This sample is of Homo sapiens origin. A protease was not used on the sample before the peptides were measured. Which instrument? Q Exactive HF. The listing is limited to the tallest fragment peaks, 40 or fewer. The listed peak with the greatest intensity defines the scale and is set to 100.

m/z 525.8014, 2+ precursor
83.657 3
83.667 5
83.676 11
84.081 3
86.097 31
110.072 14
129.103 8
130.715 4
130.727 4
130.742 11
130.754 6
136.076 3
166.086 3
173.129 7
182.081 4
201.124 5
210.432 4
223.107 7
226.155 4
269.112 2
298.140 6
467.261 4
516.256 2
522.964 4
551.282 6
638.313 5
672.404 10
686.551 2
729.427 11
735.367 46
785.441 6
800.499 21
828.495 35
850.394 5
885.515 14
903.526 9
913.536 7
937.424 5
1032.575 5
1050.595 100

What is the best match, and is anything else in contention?
HKRIHGVGF
Match confidence: 0.99

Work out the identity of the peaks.
imm(K-NH3) at 84.081, imm(L/I) at 86.097, imm(H) at 110.072, y1 at 166.086, y2 at 223.107, y5 at 516.256, b5 at 672.404, b6 at 729.427, y7 at 785.441, a7 at 800.499, b7 at 828.495, b8 at 885.515, y8 at 913.536, parent at 1050.595
Probable second peptide in the scan: LSDPSGPKSY, charge 2, m/z 525.76; its peaks: y1 at 182.081, b2 at 201.124, y2 at 269.112, y5 at 551.282, y6 at 638.313, y7 at 735.367, y8 at 850.394, y9 at 937.424